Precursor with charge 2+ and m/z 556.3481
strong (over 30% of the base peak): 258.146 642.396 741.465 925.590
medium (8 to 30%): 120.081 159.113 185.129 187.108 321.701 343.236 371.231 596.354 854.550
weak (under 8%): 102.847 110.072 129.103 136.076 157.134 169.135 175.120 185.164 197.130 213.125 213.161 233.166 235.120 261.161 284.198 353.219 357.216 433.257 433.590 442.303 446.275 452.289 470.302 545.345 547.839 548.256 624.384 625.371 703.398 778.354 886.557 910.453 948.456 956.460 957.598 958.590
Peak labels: {"y6": 642.396, "b3": 258.146, "y7": 741.465, "y9": 925.590, "a2": 159.113, "b2": 187.108, "b4": 371.231, "y8": 854.550, "y6^2+": 321.701, "a4": 343.236, "internal AI": 185.129, "internal AI-CO": 157.134, "y1": 175.120, "y6-NH3": 625.371, "y4": 446.275, "b4-H2O": 353.219, "y5": 545.345, "internal VAI": 284.198, "internal IV-CO": 185.164, "prec-NH3^2+": 547.839, "b5": 470.302, "a5": 442.303, "b5-H2O": 452.289, "y6-H2O": 624.384, "internal VP": 197.130, "internal IV": 213.161, "internal VP-CO": 169.135}
Match: SVAIVPVGLTR 99%
PTMs: none
Formula: C50H90N14O14
Precursor mass error: +5.0 ppm
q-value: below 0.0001
Observed mass: 1110.682 Da
Residues whose order the peaks leave open: S1-V2, G8-T10

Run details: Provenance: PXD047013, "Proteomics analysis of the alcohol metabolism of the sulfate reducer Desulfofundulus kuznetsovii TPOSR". The sample analysed here came from Desulfofundulus sp. TPOSR. Experimental condition: strain: TPOSR (DSM 110707); genome: GCF_011393055.1; material: cells; treatment: lactate (20 mM) as electron donor; time: mid-exponential phase. For digestion, trypsin was used. Precursors were fragmented using HCD; instrument: Orbitrap Exploris 480.